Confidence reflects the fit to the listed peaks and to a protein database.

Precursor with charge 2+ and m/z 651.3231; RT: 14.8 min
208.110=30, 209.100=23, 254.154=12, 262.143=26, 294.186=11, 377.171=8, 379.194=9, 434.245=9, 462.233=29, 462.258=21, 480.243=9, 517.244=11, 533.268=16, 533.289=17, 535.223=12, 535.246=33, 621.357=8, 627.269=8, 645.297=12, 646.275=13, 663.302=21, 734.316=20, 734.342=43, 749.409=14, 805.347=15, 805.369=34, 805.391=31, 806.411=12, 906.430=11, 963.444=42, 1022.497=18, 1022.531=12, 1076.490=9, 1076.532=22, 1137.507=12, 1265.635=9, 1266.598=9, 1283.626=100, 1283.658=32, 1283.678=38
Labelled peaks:
208.11 b2-H2O
262.14 y2
377.17 y3
480.24 b5-NH3
535.25 y5
645.30 y6-H2O
646.28 y6-NH3
663.30 y6
734.34 y7
749.41 b8-H2O
805.37 y8
806.41 b9-H2O
906.43 y9
963.44 y10
1022.50 b11-H2O
1076.53 y11
Best match: QPIGTAAQGTDDK
Probability correct: 99%
Modifications: none
Molecular formula: C53H88N16O22
Monoisotopic mass: 1300.6259 Da
Cleavages seen: 9 of 12
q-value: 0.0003
Observed mass: 1300.632 Da

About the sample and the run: The study covers Arabidopsis thaliana and Zea mays. The sample was digested using trypsin. Instrument: TripleTOF 5600.